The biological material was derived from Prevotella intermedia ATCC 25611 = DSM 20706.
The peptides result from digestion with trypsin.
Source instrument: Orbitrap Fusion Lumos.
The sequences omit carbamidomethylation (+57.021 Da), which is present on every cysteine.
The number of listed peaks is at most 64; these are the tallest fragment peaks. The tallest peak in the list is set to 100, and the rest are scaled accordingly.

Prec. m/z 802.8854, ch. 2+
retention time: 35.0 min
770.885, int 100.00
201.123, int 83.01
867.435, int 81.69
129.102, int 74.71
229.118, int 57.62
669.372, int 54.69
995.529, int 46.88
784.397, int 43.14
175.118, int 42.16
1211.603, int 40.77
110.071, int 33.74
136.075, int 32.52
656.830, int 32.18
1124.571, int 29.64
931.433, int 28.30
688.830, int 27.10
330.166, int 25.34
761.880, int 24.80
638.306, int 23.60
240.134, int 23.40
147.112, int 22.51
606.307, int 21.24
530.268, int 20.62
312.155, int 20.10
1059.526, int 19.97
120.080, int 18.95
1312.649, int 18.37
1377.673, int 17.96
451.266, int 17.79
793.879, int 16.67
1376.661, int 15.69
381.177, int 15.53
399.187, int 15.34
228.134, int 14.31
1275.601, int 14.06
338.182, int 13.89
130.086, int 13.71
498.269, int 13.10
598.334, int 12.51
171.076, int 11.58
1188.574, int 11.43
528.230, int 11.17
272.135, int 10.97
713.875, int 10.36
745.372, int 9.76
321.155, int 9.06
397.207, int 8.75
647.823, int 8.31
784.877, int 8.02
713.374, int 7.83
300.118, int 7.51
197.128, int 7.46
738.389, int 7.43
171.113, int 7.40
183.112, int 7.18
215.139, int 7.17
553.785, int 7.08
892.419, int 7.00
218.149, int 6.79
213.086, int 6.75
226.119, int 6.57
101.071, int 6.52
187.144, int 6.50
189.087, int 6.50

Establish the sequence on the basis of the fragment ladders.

The precursor's neutral mass is 1603.756 Da, given m/z 802.8854 and charge 2+.

y series, read from the C-terminus, starting from water plus a proton (19.018):
y1 175.118: +156.100 = R
y2 338.182: +163.064 = Y
y3 451.266: +113.084 = L/I
y4 598.334: +147.068 = F
y5 669.372: +71.038 = A
y6 784.397: +115.025 = D
y7 931.433: +147.036 = M(+15.99)
y8 1059.526: +128.093 = K
y9 1188.574: +129.048 = E
y10 1275.601: +87.027 = S
y11 1376.661: +101.060 = T
MH+ exceeds the last y ion by 228.10, corresponding to possibly D + L/I, or E + V, or M + P, or N + N (order not shown)

b-ion series, N-terminus onward, starting at 1.007 (a proton):
b2 229.118: +228.111 = possibly D + L/I, or E + V, or M + P (order not shown)
b3 330.166: +101.048 = T

Reading, N- to C-terminus: <228.111>TSEKM[Oxidation]DAFLYR (unresolved stretches are given as masses). L is written for L/I.

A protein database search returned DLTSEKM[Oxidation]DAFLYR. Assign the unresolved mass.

- DL: calculated 228.111, observed 228.111
Its calculated mass is 1603.755 Da, and the precursor gives 1603.756.

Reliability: 0.99
Annotation:
* 770.885 = prec-CH4SO++
* 201.123 = a2+
* 867.435 = y7-CH4SO+
* 229.118 = b2+
* 669.372 = y5+
* 995.529 = y8-CH4SO+
* 784.397 = y6+
* 175.118 = y1+
* 1211.603 = y10-CH4SO+
* 136.075 = immonium Y
* 656.830 = y11-CH4SO++
* 1124.571 = y9-CH4SO+
* 931.433 = y7+
* 688.830 = y11++
* 330.166 = b3+
* 638.306 = y10++
* 606.307 = y10-CH4SO++
* 530.268 = y8++
* 312.155 = b3-H2O+
* 1059.526 = y8+
* 120.080 = immonium F
* 1312.649 = y11-CH4SO+
* 1377.673 = y11+ iso1
* 451.266 = y3+
* 793.879 = prec-H2O++
* 1376.661 = y11+
* 399.187 = b4-H2O+
* 1275.601 = y10+
* 338.182 = y2+
* 498.269 = y8-CH4SO++
* 598.334 = y4+
* 171.076 = internal TS-H2O
* 1188.574 = y9+
* 528.230 = b5-H2O+
* 713.875 = y12-CH4SO++ iso1
* 745.372 = y12++
* 321.155 = y2-NH3+
* 713.374 = y12-CH4SO++
* 197.128 = internal LT-H2O
* 215.139 = internal LT
* 187.144 = internal LT-CO
* 189.087 = internal TS